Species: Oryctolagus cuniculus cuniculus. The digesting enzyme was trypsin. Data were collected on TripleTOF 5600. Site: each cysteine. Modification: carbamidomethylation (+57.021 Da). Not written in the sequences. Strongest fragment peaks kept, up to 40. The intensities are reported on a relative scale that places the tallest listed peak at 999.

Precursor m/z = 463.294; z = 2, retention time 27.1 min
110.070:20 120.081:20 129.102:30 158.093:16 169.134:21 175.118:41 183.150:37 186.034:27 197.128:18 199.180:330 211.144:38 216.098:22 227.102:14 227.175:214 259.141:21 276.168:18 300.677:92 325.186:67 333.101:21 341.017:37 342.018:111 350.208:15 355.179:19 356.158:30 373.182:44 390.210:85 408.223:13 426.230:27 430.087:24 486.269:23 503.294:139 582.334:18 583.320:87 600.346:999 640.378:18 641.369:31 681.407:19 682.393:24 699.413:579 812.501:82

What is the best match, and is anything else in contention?
IIVPLNTR
Reliability: 0.99

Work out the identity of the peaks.
- 600.346: y5
- 699.413: y6
- 199.180: a2
- 227.175: b2
- 503.294: y4
- 300.677: y5^2
- 583.320: y5-NH3
- 390.210: y3
- 812.501: y7
- 325.186: internal PLN
- 373.182: y3-NH3
- 175.118: y1
- 211.144: internal PL
- 183.150: internal PL-CO
- 682.393: y6-NH3
- 486.269: y4-NH3
- 216.098: internal NT
- 259.141: y2-NH3
- 169.134: internal VP-CO
- 681.407: y6-H2O
- 582.334: y5-H2O
- 197.128: internal VP
- 276.168: y2
- 158.093: y1-NH3
- 350.208: y6^2

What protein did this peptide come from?
Immunoglobulin J chain (JCHAIN, P23108), residues 39 to 46.

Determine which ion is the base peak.
Peak at m/z 600.346, assigned y5: the last 5 residues (PLNTR), charge 1+.

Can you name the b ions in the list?
b2.